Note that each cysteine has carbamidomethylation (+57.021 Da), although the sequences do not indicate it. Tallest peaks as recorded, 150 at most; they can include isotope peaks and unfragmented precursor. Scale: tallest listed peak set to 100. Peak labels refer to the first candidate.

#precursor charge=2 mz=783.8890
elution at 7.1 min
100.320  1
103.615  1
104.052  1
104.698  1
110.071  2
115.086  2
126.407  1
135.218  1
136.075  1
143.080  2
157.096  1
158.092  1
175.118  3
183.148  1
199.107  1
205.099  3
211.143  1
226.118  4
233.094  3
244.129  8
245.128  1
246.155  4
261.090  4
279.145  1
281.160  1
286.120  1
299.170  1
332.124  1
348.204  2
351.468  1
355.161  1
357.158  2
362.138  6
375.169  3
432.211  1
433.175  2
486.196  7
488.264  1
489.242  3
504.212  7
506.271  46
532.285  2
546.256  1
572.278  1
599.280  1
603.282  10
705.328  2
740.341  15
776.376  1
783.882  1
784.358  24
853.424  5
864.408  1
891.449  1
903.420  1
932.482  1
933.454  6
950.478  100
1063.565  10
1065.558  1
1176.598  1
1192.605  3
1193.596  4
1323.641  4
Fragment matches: 104.052 = imm(M) | 110.071 = imm(H) | 115.086 = a2 | 143.080 = b2 | 158.092 = y1-NH3 | 175.118 = y1 | 183.148 = internal IP-CO | 205.099 = internal TM-CO | 211.143 = internal IP | 226.118 = b3-H2O | 233.094 = internal TM | 244.129 = b3 | 246.155 = y2 | 261.090 = internal ME | 348.204 = internal PIH | 357.158 = b4-H2O | 362.138 = internal TME | 375.169 = b4 | 433.175 = internal ATME | 486.196 = b5-H2O | 504.212 = b5 | 532.285 = y10²⁺ | 546.256 = y5 | 599.280 = b6-H2O | 603.282 = y6 | 740.341 = y7 | 783.882 = precursor²⁺ | 853.424 = y8 | 933.454 = y9-NH3 | 950.478 = y9 | 1063.565 = y10 | 1192.605 = y11 | 1323.641 = y12
Likeliest peptide: AATMEIPIHGNGEAR
How sure: high, 99%
Formula: C65H107N21O22S; Error: +0.9 ppm; Cleavages seen: 11 of 14; Order not fixed by the main ion series: N11-E13

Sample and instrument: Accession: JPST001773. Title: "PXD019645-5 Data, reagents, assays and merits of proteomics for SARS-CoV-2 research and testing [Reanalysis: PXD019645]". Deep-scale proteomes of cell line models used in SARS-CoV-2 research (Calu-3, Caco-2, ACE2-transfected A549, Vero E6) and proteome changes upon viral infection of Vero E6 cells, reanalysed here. For digestion, trypsin was used. Recorded on Orbitrap Fusion Lumos.